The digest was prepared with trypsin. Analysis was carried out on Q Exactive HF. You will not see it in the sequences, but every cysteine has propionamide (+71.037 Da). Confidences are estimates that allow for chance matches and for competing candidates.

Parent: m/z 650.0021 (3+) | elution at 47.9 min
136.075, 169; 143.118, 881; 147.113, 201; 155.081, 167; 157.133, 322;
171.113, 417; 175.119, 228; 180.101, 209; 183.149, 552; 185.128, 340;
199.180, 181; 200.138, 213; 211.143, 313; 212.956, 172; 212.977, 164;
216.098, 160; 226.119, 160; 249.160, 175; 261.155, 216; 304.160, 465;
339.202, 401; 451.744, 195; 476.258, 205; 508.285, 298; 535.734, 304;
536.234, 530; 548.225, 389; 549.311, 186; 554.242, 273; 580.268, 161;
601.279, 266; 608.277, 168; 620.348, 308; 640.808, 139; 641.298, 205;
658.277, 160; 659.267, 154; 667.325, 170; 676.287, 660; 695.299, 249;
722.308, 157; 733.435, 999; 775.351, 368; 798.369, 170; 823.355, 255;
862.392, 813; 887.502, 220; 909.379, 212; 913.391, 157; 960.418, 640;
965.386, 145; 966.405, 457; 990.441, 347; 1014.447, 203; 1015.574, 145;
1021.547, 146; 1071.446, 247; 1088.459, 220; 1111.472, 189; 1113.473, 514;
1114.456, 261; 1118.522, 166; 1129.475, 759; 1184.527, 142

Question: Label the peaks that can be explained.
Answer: 175.119 y1, 304.160 y2, 548.225 y4, 676.287 y5, 775.351 y6, 862.392 y7, 990.441 y9, 1118.522 y11, 608.277 y12 2+, 171.113 b2, 549.311 b6, 620.348 b7, 733.435 b8, 887.502 b10, 1015.574 b12, 508.285 b12 2+, 658.277 y5-H2O, 659.267 y5-NH3, 143.118 a2, 200.138 a3, 216.098 internal GAS, 226.119 internal PGA, 339.202 internal ALPG

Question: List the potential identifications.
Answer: VAGAHLALPGAGASVQEDER 99%
Another precursor seems to contribute: AVDTDMIDYEK/2 at m/z 650.29, with 147.113 y1, 554.242 y4, 667.325 y5, 798.369 y6, 913.391 y7